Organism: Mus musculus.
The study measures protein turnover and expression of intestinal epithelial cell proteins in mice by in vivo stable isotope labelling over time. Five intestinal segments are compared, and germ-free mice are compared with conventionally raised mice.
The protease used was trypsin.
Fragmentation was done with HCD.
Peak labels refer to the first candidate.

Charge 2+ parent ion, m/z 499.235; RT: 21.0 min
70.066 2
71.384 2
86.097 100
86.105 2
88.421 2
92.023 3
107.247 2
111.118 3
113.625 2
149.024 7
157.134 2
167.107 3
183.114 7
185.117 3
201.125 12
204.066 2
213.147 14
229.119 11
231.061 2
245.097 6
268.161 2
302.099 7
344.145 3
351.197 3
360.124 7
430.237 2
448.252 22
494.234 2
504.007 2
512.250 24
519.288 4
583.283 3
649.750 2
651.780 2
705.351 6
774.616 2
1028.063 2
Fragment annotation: 70.07 [imm. P], 86.10 [imm. L/I], 201.13 [a2], 229.12 [b2], 231.06 [int(DD)], 245.10 [int(PM[Oxidation])], 268.16 [y2], 302.10 [int(DDA)], 344.15 [b3], 351.20 [y3-CH4SO], 360.12 [int(PM[Oxidation]D)], 448.25 [y4-CH4SO], 494.23 [y4-H2O], 512.25 [y4], 519.29 [y5-CH4SO], 583.28 [b6], 705.35 [y7-CH4SO]
Matches: {"IDDAAPM[Oxidation]DK[Label:13C(6)]": "98%"}
Chemical formula: C34[13C]6H66N10O17S
Theoretical neutral mass: 996.4529 Da
Explained intensity: 77%
Backbone bonds with an ion: 5 of 8
Species: Mus musculus
Neutral mass: 996.455 Da